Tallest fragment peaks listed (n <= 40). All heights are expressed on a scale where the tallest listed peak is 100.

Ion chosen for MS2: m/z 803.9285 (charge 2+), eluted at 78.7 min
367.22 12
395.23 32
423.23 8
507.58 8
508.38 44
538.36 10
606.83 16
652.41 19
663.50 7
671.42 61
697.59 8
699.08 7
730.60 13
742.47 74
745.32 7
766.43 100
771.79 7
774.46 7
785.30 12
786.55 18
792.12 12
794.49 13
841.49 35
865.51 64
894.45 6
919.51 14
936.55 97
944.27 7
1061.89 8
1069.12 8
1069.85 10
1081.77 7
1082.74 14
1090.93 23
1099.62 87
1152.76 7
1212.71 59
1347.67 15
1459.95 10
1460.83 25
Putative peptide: (-17.03)-QVAILYAVNNDYLK
Estimated confidence: 0.99
Mods: cyclisation to pyroglutamate on the N-terminus
Precursor error: +1.4 ppm
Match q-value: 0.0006
Protein match: ATP synthase subunit alpha (atpA, A0A1M6BYB3)
Measured neutral mass: 1605.842 Da
Peak annotations: [(423.23, "y3"), (538.36, "y4"), (652.41, "y5"), (766.43, "y6"), (865.51, "y7"), (936.55, "y8"), (1099.62, "y9"), (1212.71, "y10"), (606.83, "y10^2"), (663.50, "y11^2"), (699.08, "y12^2"), (395.23, "b4"), (508.38, "b5"), (671.42, "b6"), (742.47, "b7"), (841.49, "b8"), (1347.67, "b12"), (1460.83, "b13"), (919.51, "y8-NH3"), (1081.77, "y9-H2O"), (367.22, "a4")]

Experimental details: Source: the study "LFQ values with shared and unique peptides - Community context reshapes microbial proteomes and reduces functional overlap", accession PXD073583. Sample details: medium: YCFA medium. For digestion, trypsin was used. Fragmentation was done with CID. Fragment m/z values are accurate only to about 0.5.